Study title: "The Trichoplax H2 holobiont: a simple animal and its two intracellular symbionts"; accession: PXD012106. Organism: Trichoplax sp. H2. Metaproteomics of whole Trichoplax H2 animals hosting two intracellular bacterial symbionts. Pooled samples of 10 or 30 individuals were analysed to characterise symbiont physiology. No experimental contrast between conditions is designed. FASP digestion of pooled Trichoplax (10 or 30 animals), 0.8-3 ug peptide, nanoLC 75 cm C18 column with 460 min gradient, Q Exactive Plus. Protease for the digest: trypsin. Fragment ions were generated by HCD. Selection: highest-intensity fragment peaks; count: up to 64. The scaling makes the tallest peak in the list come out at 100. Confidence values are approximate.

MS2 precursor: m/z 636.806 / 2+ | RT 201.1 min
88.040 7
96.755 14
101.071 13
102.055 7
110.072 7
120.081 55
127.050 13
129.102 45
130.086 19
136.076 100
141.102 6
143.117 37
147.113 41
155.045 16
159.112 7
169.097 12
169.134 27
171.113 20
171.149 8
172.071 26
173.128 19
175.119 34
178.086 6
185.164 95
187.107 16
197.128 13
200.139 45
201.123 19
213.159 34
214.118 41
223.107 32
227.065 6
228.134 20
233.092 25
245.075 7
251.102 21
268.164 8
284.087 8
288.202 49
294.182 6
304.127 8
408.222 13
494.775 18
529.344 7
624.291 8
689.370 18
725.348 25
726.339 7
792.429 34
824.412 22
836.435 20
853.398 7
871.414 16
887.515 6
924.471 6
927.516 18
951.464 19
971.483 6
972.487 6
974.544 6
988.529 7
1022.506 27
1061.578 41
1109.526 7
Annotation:
mz,ion
88.040,imm. D
101.071,imm. Q
120.081,imm. F
136.076,imm. Y
175.119,y1
223.107,a2
233.092,b2-H2O
251.102,b2
288.202,y2
304.127,b3-H2O
529.344,y4
689.370,y5
836.435,y6
951.464,y7
1022.506,y8
1109.526,y9
Possible identities:
  YSADFC(cam)QLIR (almost certain, 99%)
PTMs: carbamidomethylation on C6 | Chemical formula: C56H85N15O17S | Calculated mass: 1271.5969 Da | Share of listed intensity explained: 33% | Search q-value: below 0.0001 | Protein match: Serine/threonine kinase-like domain-containing protein STKLD1 (TRIADDRAFT_63635, B3RNI9) | Precursor neutral mass: 1271.597 Da | Order not fixed by the main ion series: Q7-L8